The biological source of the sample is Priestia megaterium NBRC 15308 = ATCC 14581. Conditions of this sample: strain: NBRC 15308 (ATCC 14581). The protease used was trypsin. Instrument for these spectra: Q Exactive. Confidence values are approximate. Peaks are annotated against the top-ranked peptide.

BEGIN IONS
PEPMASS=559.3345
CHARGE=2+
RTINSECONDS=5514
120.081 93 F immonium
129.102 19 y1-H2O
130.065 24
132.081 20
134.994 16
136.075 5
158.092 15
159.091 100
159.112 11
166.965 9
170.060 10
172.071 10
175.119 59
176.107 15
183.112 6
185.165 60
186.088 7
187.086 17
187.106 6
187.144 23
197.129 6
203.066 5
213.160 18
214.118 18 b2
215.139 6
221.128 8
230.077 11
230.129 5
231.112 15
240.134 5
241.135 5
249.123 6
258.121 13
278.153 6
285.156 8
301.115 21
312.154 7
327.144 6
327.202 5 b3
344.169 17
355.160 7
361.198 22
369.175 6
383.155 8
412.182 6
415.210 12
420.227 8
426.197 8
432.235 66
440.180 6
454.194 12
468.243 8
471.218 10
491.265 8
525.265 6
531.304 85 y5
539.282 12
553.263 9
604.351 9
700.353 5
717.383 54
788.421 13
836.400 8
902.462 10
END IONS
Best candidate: VNLLFGDIVK (fairly confident)
Modifications: none
Elemental formula: C53H88N12O14
Explained intensity: 20%
Protein: Pyruvate carboxylase (pyc, A0A0B6AIT7)
Protein's organism: Priestia megaterium
Order not shown by the fragments: V1-N2, L4-F5, G6-K10